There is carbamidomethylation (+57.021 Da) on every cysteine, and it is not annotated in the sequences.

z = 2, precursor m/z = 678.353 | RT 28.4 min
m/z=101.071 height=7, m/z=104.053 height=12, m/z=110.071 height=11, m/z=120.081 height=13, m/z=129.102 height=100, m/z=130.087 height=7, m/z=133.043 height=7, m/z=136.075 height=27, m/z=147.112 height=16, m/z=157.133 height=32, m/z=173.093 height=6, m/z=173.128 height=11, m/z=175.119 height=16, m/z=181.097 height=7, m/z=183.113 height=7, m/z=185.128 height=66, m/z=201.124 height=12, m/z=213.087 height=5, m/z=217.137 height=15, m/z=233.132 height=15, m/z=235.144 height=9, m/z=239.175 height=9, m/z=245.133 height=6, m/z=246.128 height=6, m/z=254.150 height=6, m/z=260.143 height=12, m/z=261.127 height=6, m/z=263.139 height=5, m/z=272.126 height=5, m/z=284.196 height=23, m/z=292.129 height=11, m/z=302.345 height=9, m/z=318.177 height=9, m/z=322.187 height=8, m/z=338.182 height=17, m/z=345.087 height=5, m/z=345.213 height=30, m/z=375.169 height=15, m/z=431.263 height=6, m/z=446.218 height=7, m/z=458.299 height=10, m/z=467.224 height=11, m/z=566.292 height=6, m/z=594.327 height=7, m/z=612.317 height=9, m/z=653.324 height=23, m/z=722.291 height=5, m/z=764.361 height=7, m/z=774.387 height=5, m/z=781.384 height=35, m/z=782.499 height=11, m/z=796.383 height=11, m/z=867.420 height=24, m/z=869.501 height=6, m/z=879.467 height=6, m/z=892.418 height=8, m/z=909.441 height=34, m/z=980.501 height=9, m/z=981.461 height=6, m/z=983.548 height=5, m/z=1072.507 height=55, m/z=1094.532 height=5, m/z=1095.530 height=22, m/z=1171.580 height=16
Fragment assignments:
y1 +R	175.119
y2 +Y	338.182
y3 +E	467.224
y4 +V	566.292
y5 +S	653.324
y6 +Q	781.384
y7 +Q	909.441
y8 +Y	1072.507
y9 +V	1171.580
b2 +AL	185.128
b3 +V	284.196
y6-NH3	764.361
y7-NH3	892.418
y7-H2O²⁺	446.218
a2	157.133
int(VY-CO)	235.144
int(VY)	263.139
int(YQ)	292.129
immonium Q	101.071
immonium Y	136.075
Match: ALVYQQSVEYR (99%)
Modifications: none
Theoretical neutral mass: 1354.6881 Da
Intensity explained: 45%
Bonds covered: 9 of 10
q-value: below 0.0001
Neutral mass: 1354.691 Da
Order taken from the database: A1-L2
Likely co-fragmented peptide: MKDIASDYLGNK, 2+, precursor 677.84. Ions: y1 147.112, b2 260.143, y3 318.177, b3 375.169, y4 431.263, y5 594.327, y7 796.383, y8 867.420, y9 980.501, y10 1095.530

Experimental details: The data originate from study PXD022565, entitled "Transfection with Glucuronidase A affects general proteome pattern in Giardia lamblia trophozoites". Source species: Giardia duodenalis assemblage B. Sample conditions: strain: WBC6; material: trophozoites; genotype: wild type (untransfected); medium: modified TYI-S-33. Protease used: trypsin. Data were collected with HCD fragmentation on Q Exactive HF.